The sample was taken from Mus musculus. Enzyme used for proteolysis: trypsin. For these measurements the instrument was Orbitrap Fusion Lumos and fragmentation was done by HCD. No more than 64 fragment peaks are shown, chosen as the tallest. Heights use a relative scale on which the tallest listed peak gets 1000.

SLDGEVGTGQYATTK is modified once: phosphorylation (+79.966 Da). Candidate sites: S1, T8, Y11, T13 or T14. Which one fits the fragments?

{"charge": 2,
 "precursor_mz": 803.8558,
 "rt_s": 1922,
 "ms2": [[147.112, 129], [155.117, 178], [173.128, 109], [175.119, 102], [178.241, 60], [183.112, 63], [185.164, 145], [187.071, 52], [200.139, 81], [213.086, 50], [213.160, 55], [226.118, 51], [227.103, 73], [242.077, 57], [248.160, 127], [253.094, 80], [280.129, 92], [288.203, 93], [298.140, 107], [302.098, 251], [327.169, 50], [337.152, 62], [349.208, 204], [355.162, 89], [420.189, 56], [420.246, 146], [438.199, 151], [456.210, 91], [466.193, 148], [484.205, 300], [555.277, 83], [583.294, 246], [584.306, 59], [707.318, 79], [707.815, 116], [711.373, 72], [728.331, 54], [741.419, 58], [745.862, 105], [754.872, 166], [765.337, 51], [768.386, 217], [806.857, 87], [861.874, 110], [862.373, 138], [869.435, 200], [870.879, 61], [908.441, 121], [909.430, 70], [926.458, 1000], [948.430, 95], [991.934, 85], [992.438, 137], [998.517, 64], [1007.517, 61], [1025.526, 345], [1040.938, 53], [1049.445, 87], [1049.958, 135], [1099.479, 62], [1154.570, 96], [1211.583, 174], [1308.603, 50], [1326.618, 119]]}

S(ph)LDGEVGTGQYATTK, modified at S1. The observation of y8 at 869.435, y9 at 926.458 and y10 at 1025.526 is consistent with S1 and inconsistent with T8. The observation of y7 at 768.386, y9 at 926.458 and y10 at 1025.526 is consistent with S1 and inconsistent with Y11. The ion evidence from y7 at 768.386, y9 at 926.458 and y10 at 1025.526 matches a modified S1 and not a modification on T13.

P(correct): 99%
Annotated peaks: {"147.112": "y1", "183.112": "b2-98", "187.071": "int. GE", "248.160": "y2", "253.094": "a2", "298.140": "b3-98", "302.098": "int. DGE", "349.208": "y3", "355.162": "b4-98", "420.189": "int. GQYA", "420.246": "y4", "484.205": "b5-98", "711.373": "y6", "754.872": "parent-98^2+", "768.386": "y7", "869.435": "y8", "908.441": "y9-18", "909.430": "y9-17", "926.458": "y9", "1007.517": "y10-18", "1025.526": "y10", "1154.570": "y11", "1211.583": "y12", "1308.603": "y13-18", "1326.618": "y13"}